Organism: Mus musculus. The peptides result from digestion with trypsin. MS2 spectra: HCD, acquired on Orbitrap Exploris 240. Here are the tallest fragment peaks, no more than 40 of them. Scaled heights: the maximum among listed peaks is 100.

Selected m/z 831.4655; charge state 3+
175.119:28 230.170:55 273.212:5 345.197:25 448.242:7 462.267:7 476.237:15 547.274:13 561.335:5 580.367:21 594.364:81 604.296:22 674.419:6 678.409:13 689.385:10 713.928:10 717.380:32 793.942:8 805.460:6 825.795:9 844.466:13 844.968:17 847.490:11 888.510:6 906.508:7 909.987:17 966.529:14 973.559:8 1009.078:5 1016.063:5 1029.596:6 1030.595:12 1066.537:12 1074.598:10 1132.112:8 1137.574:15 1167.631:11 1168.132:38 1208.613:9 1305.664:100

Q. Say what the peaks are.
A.
- y1, 175.119
- y4, 462.267
- y5, 561.335
- y6, 674.419
- y7, 805.460
- y8, 906.508
- y9, 1066.537
- y10, 1137.574
- y11, 1208.613
- y12, 1305.664
- y14^2+, 888.510
- y16^2+, 973.559
- y17^2+, 1009.078
- y18^2+, 1074.598
- b1, 345.197
- b2, 476.237
- b3, 547.274
- b4, 604.296
- b5, 717.380
- b7^2+, 594.364
- b9^2+, 678.409
- b10^2+, 713.928
- b11^2+, 793.942
- b12^2+, 844.466
- b13^2+, 909.987
- b14^2+, 966.529
- b15^2+, 1016.063
- a2, 448.242
- a5, 689.385
- precursor-NH3^3+, 825.795
- tag ion, 230.170
- b12^2+ M+1, 844.968

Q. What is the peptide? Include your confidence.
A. (tmt)-DMAGLLK(tmt)PAAC(cam)TMLVSSLR, probability 99%

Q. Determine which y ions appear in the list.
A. y1, y4, y5, y6, y7, y8, y9, y10, y11, y12, y14, y16, y17 and y18.

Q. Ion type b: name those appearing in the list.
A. b1, b2, b3, b4, b5, b7, b9, b10, b11, b12, b13, b14 and b15.

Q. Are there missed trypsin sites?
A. The peptide contains none.

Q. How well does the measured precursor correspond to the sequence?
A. Theoretical m/z 831.4650; mass error +0.7 ppm.